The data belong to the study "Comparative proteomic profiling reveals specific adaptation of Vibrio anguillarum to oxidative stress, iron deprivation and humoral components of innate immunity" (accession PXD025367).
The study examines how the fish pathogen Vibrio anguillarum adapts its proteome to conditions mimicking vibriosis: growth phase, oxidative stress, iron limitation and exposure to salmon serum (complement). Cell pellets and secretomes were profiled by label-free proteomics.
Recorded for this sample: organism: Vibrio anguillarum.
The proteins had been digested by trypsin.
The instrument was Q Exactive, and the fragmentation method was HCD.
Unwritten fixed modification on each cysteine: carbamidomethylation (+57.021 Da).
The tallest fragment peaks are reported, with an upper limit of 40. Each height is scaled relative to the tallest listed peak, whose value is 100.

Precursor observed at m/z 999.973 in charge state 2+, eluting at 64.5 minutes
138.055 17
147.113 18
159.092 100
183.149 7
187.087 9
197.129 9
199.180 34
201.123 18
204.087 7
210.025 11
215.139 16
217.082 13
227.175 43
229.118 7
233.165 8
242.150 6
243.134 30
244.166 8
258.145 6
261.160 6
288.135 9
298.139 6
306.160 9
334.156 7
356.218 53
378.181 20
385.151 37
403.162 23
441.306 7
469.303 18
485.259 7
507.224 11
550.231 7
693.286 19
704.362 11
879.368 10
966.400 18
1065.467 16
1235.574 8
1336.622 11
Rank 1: DTWFLTGIVSWGEECAK [almost certain]
Backbone bonds with an ion: 12 of 16 | Neutral mass: 1997.931 Da | Residues the ladder does not order: D1-T2, G7-I8, G12-E13, C15-A16
Explained peaks: 147.113 = y1; 378.181 = y3; 507.224 = y4; 693.286 = y6; 879.368 = y7; 966.400 = y8; 1065.467 = y9; 1235.574 = y11; 1336.622 = y12; 217.082 = b2; 403.162 = b3; 550.231 = b4; 201.123 = y2-NH3; 385.151 = b3-H2O; 197.129 = int LT-H2O; 215.139 = int LT; 233.165 = int FL-CO; 261.160 = int FL; 288.135 = int TW; 306.160 = int WF-CO; 334.156 = int WF; 159.092 = imm(W)